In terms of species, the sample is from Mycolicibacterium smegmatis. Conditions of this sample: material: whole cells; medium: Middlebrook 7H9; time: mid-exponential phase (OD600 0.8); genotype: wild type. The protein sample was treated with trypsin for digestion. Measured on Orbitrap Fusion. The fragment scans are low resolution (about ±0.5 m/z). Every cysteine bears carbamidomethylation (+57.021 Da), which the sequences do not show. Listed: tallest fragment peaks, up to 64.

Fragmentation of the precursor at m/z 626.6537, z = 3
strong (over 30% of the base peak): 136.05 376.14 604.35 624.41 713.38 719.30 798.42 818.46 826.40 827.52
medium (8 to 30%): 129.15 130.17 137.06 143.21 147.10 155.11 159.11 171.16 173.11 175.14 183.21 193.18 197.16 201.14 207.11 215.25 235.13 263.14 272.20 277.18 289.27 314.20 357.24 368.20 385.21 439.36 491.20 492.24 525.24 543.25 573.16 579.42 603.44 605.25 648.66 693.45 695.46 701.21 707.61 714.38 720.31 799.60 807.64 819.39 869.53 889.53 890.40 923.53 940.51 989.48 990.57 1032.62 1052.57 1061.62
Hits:
1. RNNASIGIYAVDLDSNR 99%
Molecular formula: C78H128N26O28
Calculated monoisotopic mass: 1876.9391 Da
Bond coverage: 12 of 16
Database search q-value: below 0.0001
Source protein: Beta-lactamase (MSMEG_2658, A0QVQ7)
Protein positions: 42-58
Organism: Mycolicibacterium smegmatis
Measured neutral mass: 1876.939 Da
Residues the ladder does not order: R1-N3, A4-S5, I6-G7
Fragment assignments: 175.14 [y1 +R]; 289.27 [y2 +N]; 376.14 [y3 +S]; 491.20 [y4 +D]; 604.35 [y5 +L]; 719.30 [y6 +D]; 818.46 [y7 +V]; 889.53 [y8 +A]; 1052.57 [y9 +Y]; 385.21 [b3 +RNN]; 193.18 [b3++]; 543.25 [b5 +AS]; 713.38 [b7 +IG]; 826.40 [b8 +I]; 989.48 [b9 +Y]; 368.20 [b3-NH3]; 525.24 [b5-H2O]; 129.15 [a1]; 272.20 [b5++ or y2-NH3]; 357.24 [a3 or b7++]; 136.05 [Y immonium]; 714.38 [b7 iso1]; 720.31 [y6 iso1]; 819.39 [y7 iso1]; 827.52 [b8 iso1]; 890.40 [y8 iso1]; 990.57 [b9 iso1]